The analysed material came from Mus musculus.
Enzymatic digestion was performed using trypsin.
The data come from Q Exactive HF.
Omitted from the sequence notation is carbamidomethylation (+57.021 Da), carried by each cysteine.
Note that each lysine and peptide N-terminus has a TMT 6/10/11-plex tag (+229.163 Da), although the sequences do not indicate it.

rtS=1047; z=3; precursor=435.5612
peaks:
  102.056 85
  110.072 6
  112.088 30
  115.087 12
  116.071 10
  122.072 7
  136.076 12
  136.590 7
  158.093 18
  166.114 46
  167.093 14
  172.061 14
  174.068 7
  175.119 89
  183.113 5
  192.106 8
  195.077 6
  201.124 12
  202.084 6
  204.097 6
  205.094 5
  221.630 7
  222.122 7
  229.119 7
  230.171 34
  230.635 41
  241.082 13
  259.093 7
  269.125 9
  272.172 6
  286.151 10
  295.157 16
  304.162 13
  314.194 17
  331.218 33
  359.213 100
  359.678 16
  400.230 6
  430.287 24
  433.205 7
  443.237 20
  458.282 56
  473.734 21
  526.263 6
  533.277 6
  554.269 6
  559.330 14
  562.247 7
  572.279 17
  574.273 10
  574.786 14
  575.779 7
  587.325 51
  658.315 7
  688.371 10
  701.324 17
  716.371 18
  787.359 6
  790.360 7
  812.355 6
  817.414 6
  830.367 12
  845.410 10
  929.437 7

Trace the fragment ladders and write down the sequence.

The neutral mass of the precursor (m/z 435.5612, 3+) is 1303.662 Da.

b series, N-terminal end first, starting from the mass of a proton (1.007):
b1 359.213: +358.206 = E with the terminal +229.16
b2 458.282: +99.069 = V
b3 587.325: +129.043 = E
b4 716.371: +129.046 = E
b5 845.410: +129.039 = E
What is left from the last b ion to MH+ less water: 441.25 = a gap, not read here

From these steps alone: EVEEE[gap 441.25].

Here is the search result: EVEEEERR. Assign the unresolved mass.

441.25 Da is ERR, whose residues add up to 441.245.
The peptide's calculated mass is 1303.657 Da.

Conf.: 99%
Labelled peaks:
mz,ion
359.213,b1
175.119,y1
102.056,imm. E
458.282,b2
587.325,b3
166.114,y2^2
230.635,y3^2
230.171,intact tag
331.218,y2
112.088,imm. R-17
430.287,a2
473.734,y7^2
443.237,y3-17
716.371,b4
158.093,y1-17
701.324,y5-17
572.279,y4-17
314.194,y2-17
359.678,y5^2
295.157,y4^2
559.330,a3
241.082,internal-EE-18
830.367,y6-17
201.124,internal-VE-28
286.151,y4-18^2
845.410,b5
688.371,a4
221.630,y3-18^2
229.119,internal-VE
259.093,internal-EE
929.437,y7-17
222.122,y3-17^2
817.414,a5